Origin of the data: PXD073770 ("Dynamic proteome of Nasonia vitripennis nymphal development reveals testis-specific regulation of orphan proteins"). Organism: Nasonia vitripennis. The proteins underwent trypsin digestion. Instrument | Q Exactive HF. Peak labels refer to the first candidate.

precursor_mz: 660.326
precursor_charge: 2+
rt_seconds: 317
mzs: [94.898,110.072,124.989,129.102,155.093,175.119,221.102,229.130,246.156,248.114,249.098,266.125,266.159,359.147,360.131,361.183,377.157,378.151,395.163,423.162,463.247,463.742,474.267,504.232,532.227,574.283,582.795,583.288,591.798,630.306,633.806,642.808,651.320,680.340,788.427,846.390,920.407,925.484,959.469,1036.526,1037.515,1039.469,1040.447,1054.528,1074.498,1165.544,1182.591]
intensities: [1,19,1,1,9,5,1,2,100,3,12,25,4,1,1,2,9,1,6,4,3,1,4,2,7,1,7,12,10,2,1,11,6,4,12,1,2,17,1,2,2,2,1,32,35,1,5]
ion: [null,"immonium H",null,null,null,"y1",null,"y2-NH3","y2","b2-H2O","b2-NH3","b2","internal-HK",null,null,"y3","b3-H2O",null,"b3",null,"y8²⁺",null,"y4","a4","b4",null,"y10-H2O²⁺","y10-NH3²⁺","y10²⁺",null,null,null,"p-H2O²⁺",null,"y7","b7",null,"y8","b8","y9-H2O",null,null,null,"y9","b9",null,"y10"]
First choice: HQEHKGEIDAR - 0.99
Modifications: none
Theoretical neutral mass: 1318.6378 Da
Explained intensity: 88%
Backbone bonds with an ion: 8 of 10
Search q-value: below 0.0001
Order not fixed by the main ion series: K5-E7